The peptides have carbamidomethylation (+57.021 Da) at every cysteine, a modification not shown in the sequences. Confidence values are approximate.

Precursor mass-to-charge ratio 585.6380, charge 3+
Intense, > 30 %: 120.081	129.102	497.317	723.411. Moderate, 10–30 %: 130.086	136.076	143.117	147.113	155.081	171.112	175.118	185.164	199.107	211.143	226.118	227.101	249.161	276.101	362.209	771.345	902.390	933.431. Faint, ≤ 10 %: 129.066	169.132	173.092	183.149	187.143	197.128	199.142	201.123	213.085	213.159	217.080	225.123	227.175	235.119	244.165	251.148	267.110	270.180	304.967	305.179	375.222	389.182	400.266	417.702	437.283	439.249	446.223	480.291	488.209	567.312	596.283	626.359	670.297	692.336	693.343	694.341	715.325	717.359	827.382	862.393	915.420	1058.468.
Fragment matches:
* 175.12 = y1+
* 400.27 = y3+
* 497.32 = y4+
* 249.16 = y4++
* 626.36 = y5+
* 723.41 = y6+
* 362.21 = y6++
* 217.08 = b2+
* 173.09 = b3++
* 446.22 = b4+
* 715.33 = b7+
* 862.39 = b8+
* 933.43 = b9+
* 480.29 = y4-NH3+
* 915.42 = b9-H2O+
* 143.12 = internal AV-CO
* 169.13 = internal VP-CO
* 171.11 = internal AV
* 197.13 = internal VP
* 199.11 = internal TP
* 213.09 = internal PD
* 227.10 = internal PE
* 488.21 = internal PDGFA
* 120.08 = imm F
Ranking:
#1 TDKTPDGFAVPEPPKR (0.99)
Mods: none
Calculated mass: 1753.8999 Da
Error: -4.4 ppm
Intensity explained: 57%
Backbone bonds with an ion: 11 of 15
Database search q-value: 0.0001
Protein match: ATP-dependent RNA helicase DDX42 (Ddx42, Q810A7)
Position in protein: 907-922
Measured neutral mass: 1753.892 Da

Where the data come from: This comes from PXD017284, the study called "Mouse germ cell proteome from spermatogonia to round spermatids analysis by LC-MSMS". This sample is of Mus musculus origin. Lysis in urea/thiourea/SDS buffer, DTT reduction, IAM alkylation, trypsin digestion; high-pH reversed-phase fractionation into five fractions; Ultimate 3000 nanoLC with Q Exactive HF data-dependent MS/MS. Experimental condition: material: male germ cells; fraction: fraction 2. Digestion protease: trypsin. Fragmentation by HCD; spectra measured on Q Exactive HF.